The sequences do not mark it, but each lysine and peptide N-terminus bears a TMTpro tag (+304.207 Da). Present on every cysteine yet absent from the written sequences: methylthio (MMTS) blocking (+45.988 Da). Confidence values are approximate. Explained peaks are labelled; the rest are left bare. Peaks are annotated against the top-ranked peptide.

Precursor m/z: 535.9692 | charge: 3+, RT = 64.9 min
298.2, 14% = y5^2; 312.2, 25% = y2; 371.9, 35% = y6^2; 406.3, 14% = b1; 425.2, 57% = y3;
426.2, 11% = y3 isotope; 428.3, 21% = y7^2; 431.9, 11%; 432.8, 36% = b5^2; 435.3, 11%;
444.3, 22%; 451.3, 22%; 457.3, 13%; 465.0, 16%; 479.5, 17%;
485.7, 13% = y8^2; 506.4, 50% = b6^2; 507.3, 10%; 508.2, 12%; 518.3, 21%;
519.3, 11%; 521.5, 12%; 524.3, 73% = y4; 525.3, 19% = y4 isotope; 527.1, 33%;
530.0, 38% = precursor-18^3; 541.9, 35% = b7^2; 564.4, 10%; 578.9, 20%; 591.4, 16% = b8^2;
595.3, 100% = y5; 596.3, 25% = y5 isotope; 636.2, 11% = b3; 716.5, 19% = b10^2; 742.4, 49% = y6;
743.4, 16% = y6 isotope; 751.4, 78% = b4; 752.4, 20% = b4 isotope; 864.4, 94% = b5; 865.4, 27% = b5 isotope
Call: TTEDLFAVIHR
Certainty: 99%
Modifications: only the fixed ones; Chemical formula: C66[13C]7H117N17[15N]2O21; Monoisotopic mass: 1604.8847 Da; Precursor mass error: +0.7 ppm; Matched intensity: 79%; Taxon: Homo sapiens; Neutral mass: 1604.886 Da

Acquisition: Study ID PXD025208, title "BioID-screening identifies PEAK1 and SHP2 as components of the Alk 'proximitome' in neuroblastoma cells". Biological source: Homo sapiens. The sample: strain: neuroblastoma cell line expressing inducible ALK-BirA*; material: cells; extract: streptavidin pull-down of biotinylated proteins. The proteins underwent trypsin digestion. MS instrument: Orbitrap Fusion Lumos | fragmentation: CID. Fragment masses are of low resolution, good to about 0.5 m/z.